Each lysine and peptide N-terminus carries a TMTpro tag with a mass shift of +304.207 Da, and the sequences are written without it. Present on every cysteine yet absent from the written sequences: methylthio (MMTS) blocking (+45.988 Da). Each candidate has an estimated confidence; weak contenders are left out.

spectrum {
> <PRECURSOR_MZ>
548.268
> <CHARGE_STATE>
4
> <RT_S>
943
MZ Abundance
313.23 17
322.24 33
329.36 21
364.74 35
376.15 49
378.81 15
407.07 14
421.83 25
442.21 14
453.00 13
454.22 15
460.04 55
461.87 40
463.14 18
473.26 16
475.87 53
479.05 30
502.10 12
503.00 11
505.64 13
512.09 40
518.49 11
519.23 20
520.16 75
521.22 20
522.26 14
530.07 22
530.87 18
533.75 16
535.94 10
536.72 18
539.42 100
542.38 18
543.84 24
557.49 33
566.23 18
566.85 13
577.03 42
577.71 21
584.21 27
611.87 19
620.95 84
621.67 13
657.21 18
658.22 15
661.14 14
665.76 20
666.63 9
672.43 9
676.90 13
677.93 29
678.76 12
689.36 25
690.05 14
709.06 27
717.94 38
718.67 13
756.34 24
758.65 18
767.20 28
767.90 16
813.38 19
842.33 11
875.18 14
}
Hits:
#1 HGSGLGHSSSHGQHGSGSGR | 0.99
Modifications: only the fixed ones
Chemical formula: C81[13C]7H137N33[15N]2O31
Calculated mass: 2189.0395 Da
Share of listed intensity explained: 45%
Backbone bonds with an ion: 12 of 19
From protein: Hornerin (HRNR, Q86YZ3)
Labelled peaks:
| m/z | ion |
|---|---|
| 322.24 | b4++ |
| 376.15 | y4 |
| 378.81 | b5++ |
| 442.21 | b1 |
| 460.04 | y14+++ |
| 463.14 | y5 |
| 475.87 | b7++ |
| 479.05 | y15+++ |
| 512.09 | b13+++ |
| 519.23 | b8++ |
| 520.16 | y6 |
| 521.22 | y6 M+1 |
| 533.75 | y11++ |
| 577.03 | y12++ or b15+++ |
| 620.95 | y13++ |
| 657.21 | y7 |
| 689.36 | y14++ |
| 717.94 | y15++ |
| 756.34 | b5 |
| 813.38 | b6 |
| 842.33 | y9 |

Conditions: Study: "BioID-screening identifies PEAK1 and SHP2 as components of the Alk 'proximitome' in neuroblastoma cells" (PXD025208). Sample origin: Homo sapiens. Sample details: strain: neuroblastoma cell line expressing inducible ALK-BirA*; material: cells; extract: streptavidin pull-down of biotinylated proteins. The proteins underwent trypsin digestion. Mass spectrometer: Orbitrap Fusion Lumos. Fragmentation method: CID. Fragment masses are of low resolution, good to about 0.5 m/z.